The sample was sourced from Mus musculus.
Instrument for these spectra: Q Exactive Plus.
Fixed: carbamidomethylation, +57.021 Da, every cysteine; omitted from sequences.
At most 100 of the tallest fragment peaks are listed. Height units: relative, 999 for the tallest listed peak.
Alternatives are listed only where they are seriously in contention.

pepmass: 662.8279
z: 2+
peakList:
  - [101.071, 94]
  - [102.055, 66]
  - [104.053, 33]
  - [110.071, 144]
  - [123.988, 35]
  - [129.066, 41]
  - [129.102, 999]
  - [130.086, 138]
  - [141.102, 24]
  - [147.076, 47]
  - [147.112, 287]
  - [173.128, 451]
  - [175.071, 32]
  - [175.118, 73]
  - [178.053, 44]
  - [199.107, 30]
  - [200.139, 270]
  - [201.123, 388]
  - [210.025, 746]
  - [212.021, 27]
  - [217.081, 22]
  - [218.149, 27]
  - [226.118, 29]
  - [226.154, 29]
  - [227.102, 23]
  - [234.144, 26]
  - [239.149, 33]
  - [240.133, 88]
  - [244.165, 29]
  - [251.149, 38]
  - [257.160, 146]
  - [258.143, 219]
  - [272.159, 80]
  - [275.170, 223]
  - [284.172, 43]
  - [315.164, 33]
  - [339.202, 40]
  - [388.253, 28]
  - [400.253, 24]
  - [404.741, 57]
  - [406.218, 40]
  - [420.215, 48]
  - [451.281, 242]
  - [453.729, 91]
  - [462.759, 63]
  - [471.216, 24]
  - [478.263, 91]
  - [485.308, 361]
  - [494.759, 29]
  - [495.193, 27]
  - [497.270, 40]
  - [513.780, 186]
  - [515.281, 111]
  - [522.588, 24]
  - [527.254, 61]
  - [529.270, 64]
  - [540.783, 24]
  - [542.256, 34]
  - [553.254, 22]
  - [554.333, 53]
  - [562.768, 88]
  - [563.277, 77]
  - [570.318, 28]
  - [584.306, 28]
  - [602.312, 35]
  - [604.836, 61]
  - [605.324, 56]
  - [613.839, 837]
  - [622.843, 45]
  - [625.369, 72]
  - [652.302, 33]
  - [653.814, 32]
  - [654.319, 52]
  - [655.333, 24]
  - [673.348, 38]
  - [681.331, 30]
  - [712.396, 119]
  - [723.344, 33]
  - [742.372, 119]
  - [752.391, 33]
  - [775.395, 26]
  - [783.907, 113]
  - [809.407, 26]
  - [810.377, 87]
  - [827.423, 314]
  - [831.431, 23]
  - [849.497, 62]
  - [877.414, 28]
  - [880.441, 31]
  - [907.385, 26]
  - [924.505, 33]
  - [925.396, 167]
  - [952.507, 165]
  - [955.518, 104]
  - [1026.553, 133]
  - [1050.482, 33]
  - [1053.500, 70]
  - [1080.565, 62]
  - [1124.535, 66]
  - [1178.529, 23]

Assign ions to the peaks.
147.11  y1+
275.17  y2+
388.25  y3+
485.31  y4+
652.30  y5+
723.34  y6+
810.38  y7+
925.40  y8+
1053.50  y9+
527.25  y9++
1124.54  y10+
562.77  y10++
201.12  b2+
272.16  b3+
400.25  b4+
515.28  b5+
602.31  b6+
673.35  b7+
1050.48  b10+
1178.53  b11+
129.10  y1-H2O+
130.09  y1-NH3+
257.16  y2-H2O+
258.14  y2-NH3+
554.33  y5-H3PO4+
625.37  y6-H3PO4+
712.40  y7-H3PO4+
827.42  y8-H3PO4+
907.39  y8-H2O+
955.52  y9-H3PO4+
478.26  y9-H3PO4++
1026.55  y10-H3PO4+
513.78  y10-H3PO4++
570.32  y11-H3PO4++
497.27  b5-H2O+
584.31  b6-H2O+
655.33  b7-H2O+
742.37  b8-H3PO4+
420.22  b9-H3PO4++
952.51  b10-H3PO4+
1080.57  b11-H3PO4+
540.78  b11-H3PO4++
173.13  a2+
244.17  a3+
613.84  precursor-H3PO4++
653.81  precursor-H2O++
654.32  precursor-NH3++
200.14  int(AK)
315.16  int(AKD)
339.20  int(PIQ)
101.07  immonium Q
563.28  y10++ 13C

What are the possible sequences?
SLAKDSAS(ph)PIQK - 99%

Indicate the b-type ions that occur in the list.
b2, b3, b4, b5, b6, b7, b10 and b11.

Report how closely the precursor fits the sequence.
Calculated m/z 662.8290 implies an error of -1.7 ppm.

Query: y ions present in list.
y1, y2, y3, y4, y5, y6, y7, y8, y9 and y10.